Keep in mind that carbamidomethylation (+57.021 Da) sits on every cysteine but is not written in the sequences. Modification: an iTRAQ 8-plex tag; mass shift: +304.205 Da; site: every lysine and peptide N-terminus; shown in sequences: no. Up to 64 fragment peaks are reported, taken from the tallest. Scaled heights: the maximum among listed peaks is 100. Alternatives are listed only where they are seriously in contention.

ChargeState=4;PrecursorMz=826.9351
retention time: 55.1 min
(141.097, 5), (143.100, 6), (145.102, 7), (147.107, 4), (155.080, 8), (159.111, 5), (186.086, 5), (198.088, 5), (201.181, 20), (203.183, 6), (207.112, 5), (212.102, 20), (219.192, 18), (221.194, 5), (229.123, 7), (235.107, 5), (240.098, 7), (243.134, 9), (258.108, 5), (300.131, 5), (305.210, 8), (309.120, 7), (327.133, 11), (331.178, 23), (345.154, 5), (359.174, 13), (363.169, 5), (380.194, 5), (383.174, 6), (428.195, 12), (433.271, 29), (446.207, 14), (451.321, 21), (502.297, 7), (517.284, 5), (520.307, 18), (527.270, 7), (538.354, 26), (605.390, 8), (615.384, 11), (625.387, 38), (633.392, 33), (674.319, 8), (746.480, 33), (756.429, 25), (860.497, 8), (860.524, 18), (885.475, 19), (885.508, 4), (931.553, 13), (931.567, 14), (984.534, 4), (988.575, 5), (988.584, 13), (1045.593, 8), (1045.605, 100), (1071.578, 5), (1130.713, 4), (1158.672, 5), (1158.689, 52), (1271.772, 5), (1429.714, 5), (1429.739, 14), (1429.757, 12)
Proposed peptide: QSLINAGGIIEQSFLPGGFSVEMSSK (0.99)
Modifications: only the fixed ones
Molecular formula: C133[13C]14H238N36[15N]2O45S
Precursor mass error: -15.8 ppm
Share of listed intensity explained: 51%
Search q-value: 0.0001
Measured neutral mass: 3303.711 Da
Order taken from the database: E11-L15, P16-F19
Explained peaks: 212.102 (int. PGG) | 235.107 (int. SF) | 240.098 (int. EQ-H2O) | 243.134 (int. IE) | 258.108 (int. EQ) | 300.131 (int. NAGG) | 359.174 (int. PGGF) | 363.169 (int. QSF) | 433.271 (b1) | 446.207 (int. PGGFS) | 451.321 (y1) | 502.297 (b2-H2O) | 520.307 (b2) | 538.354 (y2) | 605.390 (a3) | 615.384 (b3-H2O) | 625.387 (y3) | 633.392 (b3) | 746.480 (b4) | 756.429 (y4) | 860.524 (b5) | 885.475 (y5) | 931.553 (b6) | 984.534 (y6) | 988.575 (b7) | 1045.593 (b8) | 1071.578 (y7) | 1158.672 (b9) | 1271.772 (b10) | 1429.739 (y11)

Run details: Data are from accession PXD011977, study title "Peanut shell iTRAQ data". The material is from Arachis hypogaea. Recorded for this sample: run type: fraction series; material: shell; extract: high-pH reversed-phase peptide fraction; itraq channels: mixed treatment conditions. Protease used: trypsin. Spectra from TripleTOF 5600.